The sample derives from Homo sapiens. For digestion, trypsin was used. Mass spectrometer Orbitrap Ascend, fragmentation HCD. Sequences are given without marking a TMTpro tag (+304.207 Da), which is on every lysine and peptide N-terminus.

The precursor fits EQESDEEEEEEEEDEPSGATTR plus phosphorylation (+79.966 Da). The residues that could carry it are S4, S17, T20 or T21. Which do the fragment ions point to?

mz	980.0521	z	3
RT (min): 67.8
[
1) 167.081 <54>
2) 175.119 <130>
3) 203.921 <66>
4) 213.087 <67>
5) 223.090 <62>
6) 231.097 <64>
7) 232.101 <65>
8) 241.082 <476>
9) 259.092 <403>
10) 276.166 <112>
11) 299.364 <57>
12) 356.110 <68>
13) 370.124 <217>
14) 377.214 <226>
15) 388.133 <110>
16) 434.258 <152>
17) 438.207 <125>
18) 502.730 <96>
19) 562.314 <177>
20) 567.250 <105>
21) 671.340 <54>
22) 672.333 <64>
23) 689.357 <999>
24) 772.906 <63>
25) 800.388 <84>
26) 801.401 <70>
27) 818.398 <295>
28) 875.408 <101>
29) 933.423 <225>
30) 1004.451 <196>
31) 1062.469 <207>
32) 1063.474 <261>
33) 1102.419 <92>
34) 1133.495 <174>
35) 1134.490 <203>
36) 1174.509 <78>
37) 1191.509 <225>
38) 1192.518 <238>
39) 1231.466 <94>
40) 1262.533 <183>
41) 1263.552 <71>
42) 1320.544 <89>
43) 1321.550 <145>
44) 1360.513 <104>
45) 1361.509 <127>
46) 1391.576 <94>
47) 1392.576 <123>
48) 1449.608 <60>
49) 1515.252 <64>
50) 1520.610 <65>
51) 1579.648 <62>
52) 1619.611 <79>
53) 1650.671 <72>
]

EQES[+79.9663]DEEEEEEEEDEPSGATTR, modified at S4. Checked against y7 at 689.357, y8 at 818.398 and y11 at 1191.509: S4 fits, no fit for S17. S4, not T20, is consistent with y3 at 377.214, y7 at 689.357 and y8 at 818.398. Placement on S4 fits y3 at 377.214, y7 at 689.357 and y8 at 818.398; placement on T21 does not.

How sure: 0.99
Fragment annotation:
689.357 → y7
241.082 → internal EE-H2O
259.092 → internal EE
818.398 → y8
1063.474 → y10 isotope
1192.518 → y11 isotope
377.214 → y3
1191.509 → y11
933.423 → y9
370.124 → internal EEE-H2O
1062.469 → y10
1134.490 → b7-H3PO4 isotope
1004.451 → b6-H3PO4
1262.533 → b8-H3PO4
562.314 → b2
1133.495 → b7-H3PO4
434.258 → b1
175.119 → y1
1361.509 → b8 isotope
1392.576 → b9-H3PO4 isotope
276.166 → y2
388.133 → internal EEE
1360.513 → b8
875.408 → b5-H3PO4
1231.466 → b7
1391.576 → b9-H3PO4
1102.419 → b6
1320.544 → y12
800.388 → y8-H2O
1520.610 → b10-H3PO4
672.333 → y7-NH3
231.097 → internal EE-CO
1449.608 → y13
671.340 → y7-H2O